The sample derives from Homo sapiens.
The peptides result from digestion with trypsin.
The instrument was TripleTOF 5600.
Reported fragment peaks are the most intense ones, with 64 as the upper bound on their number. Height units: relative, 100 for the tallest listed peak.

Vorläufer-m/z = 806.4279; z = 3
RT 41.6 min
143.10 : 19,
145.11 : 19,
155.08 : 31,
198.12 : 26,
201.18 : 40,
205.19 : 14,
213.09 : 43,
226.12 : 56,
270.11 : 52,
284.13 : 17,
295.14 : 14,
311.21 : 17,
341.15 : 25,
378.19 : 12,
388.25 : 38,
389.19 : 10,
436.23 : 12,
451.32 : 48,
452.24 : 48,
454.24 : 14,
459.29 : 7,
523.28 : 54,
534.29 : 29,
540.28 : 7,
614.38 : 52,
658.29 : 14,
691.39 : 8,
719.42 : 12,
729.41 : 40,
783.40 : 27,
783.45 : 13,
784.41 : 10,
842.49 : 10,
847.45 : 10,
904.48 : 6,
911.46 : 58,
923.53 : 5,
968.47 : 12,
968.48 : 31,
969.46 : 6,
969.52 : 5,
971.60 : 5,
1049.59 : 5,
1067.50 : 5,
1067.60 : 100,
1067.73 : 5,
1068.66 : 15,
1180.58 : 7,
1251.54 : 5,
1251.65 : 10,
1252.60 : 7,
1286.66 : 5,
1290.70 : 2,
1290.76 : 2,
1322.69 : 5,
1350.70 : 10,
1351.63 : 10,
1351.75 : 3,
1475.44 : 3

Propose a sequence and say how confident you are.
{"(itraq8)-M(ox)APYQGPDAVPGALDYK(itraq8)": "99%"}

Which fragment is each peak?
155.08 [internal GP]; 226.12 [internal PGA]; 270.11 [internal GPD]; 284.13 [internal PDA]; 341.15 [internal GPDA]; 451.32 [y1]; 452.24 [b1]; 459.29 [b2-CH4SO]; 523.28 [b2]; 614.38 [y2]; 729.41 [y3]; 783.40 [b4]; 842.49 [y4]; 904.48 [b6-CH4SO]; 911.46 [b5]; 968.48 [b6]; 1049.59 [y7-H2O]; 1067.60 [y7]; 1180.58 [b8]; 1286.66 [b10-CH4SO]

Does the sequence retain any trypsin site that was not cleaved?
None present.

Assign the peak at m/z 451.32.
Peak m/z 451.32 -> y1: the last residue (K), charge 1+.

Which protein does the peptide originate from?
Alpha-actinin-4 (ACTN4, O43707), residues 883 to 899.